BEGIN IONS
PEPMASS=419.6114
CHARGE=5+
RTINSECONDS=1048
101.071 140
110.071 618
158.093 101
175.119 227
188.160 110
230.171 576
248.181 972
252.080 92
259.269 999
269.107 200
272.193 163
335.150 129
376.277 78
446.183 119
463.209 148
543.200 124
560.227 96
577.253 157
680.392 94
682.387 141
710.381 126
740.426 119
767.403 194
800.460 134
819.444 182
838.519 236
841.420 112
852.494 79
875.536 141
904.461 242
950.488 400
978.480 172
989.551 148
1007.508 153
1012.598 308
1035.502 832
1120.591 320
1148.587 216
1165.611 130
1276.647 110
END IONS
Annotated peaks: imm Q at 101.071; imm H at 110.071; y1-NH3 at 158.093; y1 at 175.119; tag ion at 230.171; y2 at 335.150; y3-NH3 at 446.183; y3 at 463.209; y4-NH3 at 560.227; y4 at 577.253; b5 at 841.420; a6 at 950.488; b6 at 978.480; a7 at 1007.508; b7 at 1035.502; a8 at 1120.591; b8 at 1148.587; b9 at 1276.647
Call: (+229.16)-MHNTQHGLQQLNQC(+57.02)R
P(correct): 99%
Alternatives: none close
Molecular formula: C82[13C]4H141N30[15N]O26S2 | Error: -0.2 ppm | Protein: Uncharacterized protein YxeD (yxeD, P54943) | Residues: 1-15 | Protein's organism: Bacillus subtilis

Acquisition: The sample was sourced from Bacillus subtilis PY79. Conditions of this sample: strain: PY79; material: mature spores; extract: high pH reversed-phase peptide fraction; fraction: 6. Enzyme: trypsin. The mass spectrometer used for acquisition was Orbitrap Fusion.